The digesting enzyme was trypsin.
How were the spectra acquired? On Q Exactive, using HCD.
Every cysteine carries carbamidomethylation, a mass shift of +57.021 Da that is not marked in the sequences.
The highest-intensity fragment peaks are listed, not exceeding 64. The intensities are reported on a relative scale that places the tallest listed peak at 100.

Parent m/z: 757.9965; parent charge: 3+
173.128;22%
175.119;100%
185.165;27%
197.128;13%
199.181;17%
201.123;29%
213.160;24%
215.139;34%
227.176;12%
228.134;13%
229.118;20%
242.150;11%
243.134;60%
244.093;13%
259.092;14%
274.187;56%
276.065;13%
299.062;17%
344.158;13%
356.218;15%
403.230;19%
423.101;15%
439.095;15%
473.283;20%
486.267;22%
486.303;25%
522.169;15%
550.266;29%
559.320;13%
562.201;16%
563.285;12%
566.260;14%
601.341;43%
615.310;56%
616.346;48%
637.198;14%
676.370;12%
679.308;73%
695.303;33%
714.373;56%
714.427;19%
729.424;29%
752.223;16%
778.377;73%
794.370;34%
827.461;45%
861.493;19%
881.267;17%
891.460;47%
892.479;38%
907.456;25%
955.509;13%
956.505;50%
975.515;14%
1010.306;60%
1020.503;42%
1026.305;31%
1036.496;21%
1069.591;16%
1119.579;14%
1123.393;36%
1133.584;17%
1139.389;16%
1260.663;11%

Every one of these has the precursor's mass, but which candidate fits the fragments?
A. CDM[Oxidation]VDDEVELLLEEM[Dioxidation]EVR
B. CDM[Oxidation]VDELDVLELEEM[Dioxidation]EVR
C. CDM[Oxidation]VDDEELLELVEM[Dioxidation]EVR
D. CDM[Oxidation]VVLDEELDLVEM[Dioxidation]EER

C.

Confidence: 0.90
Ions assigned: y_1+ (175.119) | y_2+ (274.187) | b_2+ (276.065) | int. ELL (356.218) | y_3+ (403.230) | b_3+ (423.101) | b_4+ (522.169) | y_4+ (566.260) | b_5+ (637.198) | y_5+ (695.303) | b_6+ (752.223) | y_6+ (794.370) | b_7+ (881.267) | y_7+ (907.456) | b_8+ (1010.306) | y_8+ (1036.496) | b_9+ (1123.393)